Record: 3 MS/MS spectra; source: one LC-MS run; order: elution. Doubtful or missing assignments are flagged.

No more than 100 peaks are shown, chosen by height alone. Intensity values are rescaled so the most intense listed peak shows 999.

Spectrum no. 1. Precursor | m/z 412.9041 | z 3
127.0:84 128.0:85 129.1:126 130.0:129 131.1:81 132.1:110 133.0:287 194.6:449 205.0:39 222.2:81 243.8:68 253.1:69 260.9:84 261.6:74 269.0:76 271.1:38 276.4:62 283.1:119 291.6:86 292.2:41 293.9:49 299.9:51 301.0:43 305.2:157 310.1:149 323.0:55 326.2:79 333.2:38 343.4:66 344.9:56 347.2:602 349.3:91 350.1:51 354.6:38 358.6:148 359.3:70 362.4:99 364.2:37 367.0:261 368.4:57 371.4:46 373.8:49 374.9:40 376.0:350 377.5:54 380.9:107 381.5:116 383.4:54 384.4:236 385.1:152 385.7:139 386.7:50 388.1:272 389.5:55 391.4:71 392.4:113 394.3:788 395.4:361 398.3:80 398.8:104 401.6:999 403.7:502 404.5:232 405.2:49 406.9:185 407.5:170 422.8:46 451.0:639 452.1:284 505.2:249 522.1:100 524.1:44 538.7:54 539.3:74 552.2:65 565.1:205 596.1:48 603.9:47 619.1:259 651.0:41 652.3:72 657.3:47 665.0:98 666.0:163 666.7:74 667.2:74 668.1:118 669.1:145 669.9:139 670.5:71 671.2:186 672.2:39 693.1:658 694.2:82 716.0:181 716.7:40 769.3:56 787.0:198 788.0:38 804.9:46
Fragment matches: nothing assigned
Putative peptide: unknown

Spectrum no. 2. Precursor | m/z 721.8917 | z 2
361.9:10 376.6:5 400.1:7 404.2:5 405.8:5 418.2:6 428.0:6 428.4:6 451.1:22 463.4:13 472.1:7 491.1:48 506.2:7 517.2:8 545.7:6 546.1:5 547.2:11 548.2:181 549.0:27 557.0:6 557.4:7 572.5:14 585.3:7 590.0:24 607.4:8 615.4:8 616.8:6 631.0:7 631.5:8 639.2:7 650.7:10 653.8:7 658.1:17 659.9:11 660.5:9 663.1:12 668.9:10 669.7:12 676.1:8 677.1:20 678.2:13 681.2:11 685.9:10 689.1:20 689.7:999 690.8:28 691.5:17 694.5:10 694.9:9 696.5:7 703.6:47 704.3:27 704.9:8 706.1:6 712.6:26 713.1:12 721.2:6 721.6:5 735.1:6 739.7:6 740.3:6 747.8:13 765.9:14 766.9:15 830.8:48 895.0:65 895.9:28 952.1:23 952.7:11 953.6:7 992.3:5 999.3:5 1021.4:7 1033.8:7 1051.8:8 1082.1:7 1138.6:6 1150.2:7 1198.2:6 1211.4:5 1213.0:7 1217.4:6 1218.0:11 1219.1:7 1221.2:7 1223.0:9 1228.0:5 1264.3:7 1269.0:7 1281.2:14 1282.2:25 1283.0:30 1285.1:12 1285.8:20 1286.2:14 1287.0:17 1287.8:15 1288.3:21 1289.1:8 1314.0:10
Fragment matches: 451.1: y1; 491.1: b2; 548.2: b3 or y2; 712.6: precursor-H2O(2+)
Putative peptide: (+304.21)-GEGM(+15.99)AEPK(+304.21) [tentative]

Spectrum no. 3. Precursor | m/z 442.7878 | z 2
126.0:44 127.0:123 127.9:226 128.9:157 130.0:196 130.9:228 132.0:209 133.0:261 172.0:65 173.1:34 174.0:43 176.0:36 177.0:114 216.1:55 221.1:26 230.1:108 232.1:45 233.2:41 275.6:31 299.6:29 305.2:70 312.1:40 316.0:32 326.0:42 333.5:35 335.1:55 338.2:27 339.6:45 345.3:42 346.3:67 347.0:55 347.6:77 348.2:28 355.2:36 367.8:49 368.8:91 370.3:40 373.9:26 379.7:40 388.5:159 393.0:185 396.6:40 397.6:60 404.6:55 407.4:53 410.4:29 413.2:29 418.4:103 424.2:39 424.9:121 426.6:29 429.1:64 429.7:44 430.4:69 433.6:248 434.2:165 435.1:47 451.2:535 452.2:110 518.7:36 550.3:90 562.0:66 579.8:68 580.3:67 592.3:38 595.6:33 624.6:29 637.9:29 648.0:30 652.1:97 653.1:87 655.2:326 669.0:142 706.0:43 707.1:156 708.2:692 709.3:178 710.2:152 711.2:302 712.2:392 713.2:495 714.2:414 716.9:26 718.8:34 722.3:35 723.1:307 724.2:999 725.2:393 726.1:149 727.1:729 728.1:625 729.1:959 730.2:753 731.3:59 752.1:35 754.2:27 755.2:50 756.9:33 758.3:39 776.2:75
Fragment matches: nothing assigned
Putative peptide: unassigned

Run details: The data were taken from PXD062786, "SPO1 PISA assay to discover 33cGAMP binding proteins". The material is from Bacillus phage SPO1. The study asks which proteins in Bacillus phage SPO1-infected cell lysate bind the bacterial immune signal 3′3′-cGAMP, as part of discovering the anti-CBASS protein Acb4. Lysates were incubated with buffer, 3′3′-cGAMP or 3′3′-cGG, heated across a temperature gradient, and the soluble proteins were compared by TMT-multiplexed proteome integral solubility alteration (PISA) proteomics. Sample details: material: phage-infected cell lysate; extract: soluble protein after heat treatment (PISA); multiplexed conditions: buffer control, 3′3′-cGAMP 200 µM, 3′3′-cGG 200 µM; heat gradient 48–58 °C. Proteolysis: trypsin. Measured on Orbitrap Eclipse (CID). Low-resolution MS/MS; allow 0.5 m/z on fragment masses.